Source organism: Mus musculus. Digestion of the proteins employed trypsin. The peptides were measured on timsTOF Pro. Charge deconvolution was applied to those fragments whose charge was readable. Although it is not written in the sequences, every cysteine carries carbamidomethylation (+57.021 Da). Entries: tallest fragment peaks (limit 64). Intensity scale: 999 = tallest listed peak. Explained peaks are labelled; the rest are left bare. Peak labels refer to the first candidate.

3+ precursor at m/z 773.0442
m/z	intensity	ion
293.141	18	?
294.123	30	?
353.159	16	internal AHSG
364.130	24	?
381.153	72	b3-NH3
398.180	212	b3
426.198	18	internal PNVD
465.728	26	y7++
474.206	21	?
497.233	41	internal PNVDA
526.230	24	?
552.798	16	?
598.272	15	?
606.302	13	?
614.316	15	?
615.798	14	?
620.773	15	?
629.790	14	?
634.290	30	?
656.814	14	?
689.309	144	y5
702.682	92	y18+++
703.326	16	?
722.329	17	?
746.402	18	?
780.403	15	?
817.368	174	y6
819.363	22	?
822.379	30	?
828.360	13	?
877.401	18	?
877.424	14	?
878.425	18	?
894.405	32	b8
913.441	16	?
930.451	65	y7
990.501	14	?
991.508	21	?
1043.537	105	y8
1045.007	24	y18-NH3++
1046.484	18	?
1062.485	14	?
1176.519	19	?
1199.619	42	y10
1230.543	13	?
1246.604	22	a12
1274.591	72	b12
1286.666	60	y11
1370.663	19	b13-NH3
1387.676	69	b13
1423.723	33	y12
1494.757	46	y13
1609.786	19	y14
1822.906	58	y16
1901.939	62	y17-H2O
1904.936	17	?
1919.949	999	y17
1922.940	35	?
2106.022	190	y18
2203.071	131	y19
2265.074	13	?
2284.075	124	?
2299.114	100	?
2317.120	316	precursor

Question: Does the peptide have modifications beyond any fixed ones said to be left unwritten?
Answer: No, none.

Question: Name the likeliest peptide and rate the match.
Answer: NPWPNVDAHSGVLLQYYGMR
Confidence: very strong